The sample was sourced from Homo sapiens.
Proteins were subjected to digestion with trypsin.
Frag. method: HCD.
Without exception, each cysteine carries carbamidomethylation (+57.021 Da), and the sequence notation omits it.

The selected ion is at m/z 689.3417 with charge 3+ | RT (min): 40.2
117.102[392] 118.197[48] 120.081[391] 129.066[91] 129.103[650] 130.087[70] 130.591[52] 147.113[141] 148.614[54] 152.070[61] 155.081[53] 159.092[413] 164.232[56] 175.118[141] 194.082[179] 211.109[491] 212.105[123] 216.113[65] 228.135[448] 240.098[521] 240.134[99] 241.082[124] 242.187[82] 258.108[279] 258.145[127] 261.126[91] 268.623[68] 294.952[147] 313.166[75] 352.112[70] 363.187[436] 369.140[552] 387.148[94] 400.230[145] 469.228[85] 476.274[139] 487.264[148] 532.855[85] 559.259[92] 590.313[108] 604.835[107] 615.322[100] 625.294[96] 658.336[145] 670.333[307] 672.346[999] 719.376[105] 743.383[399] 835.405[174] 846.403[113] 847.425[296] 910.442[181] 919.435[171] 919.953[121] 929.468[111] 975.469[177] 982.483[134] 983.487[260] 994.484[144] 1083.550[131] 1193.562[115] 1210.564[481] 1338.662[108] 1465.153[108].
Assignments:
  147.113 y1
  363.187 y3
  476.274 y4
  590.313 y5
  847.425 y7
  994.484 y8
  1210.564 y10
  1338.662 y11
  919.435 y15++
  983.487 y16++
  228.135 b2
  129.103 y1-H2O
  130.087 y1-NH3
  258.145 y2-H2O
  846.403 y14-NH3++
  910.442 y15-H2O++
  211.109 b2-NH3
  120.081 imm F
Suggested sequence: VQEQELKSEFEQNLSEK selected as M+1
Probability: 90%
Other contenders: none close
Mods: none | Calculated mass: 2064.0011 Da | Matched intensity: 38% | Measured neutral mass: 2065.003 Da (M+1 peak)